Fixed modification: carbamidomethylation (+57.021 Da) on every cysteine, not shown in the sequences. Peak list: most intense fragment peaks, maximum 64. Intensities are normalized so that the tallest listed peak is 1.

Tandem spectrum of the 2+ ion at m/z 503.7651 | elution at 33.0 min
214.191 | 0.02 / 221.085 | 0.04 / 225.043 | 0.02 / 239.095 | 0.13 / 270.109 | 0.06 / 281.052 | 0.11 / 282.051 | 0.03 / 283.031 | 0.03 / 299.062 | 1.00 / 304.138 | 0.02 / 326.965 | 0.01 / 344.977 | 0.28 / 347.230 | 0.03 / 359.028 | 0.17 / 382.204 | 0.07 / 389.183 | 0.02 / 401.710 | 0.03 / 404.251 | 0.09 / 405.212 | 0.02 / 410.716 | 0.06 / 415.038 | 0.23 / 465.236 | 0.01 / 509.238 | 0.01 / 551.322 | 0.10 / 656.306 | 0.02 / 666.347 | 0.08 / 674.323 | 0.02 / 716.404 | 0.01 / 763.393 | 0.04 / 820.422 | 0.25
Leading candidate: SVGPDFGK[Lactyl]K
Estimated confidence: moderate
Runners-up: SVGPDFGKK[Lactyl] (very weak)
The doubt is over which residue is modified.
Interpreted peaks for the leading candidate: y2 +K[Lactyl]K = 347.230, y3 +G = 404.251, y4 +F = 551.322, y5 +D = 666.347, y6 +P = 763.393, y6²⁺ = 382.204, y7 +G = 820.422, y7²⁺ = 410.716, y7-H2O²⁺ = 401.710, internal GPD = 270.109, internal FGK[Lactyl] = 405.212

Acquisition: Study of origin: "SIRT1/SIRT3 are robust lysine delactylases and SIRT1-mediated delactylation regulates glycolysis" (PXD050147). Sample organism: Homo sapiens. Conditions of this sample: strain: HepG2; material: cells; health: hepatoblastoma; genotype: wild type; extract: lysine lactylation peptide enrichment (pan anti-Kla). Proteolysis was carried out with trypsin. Instrument = Q Exactive HF; fragmentation = HCD.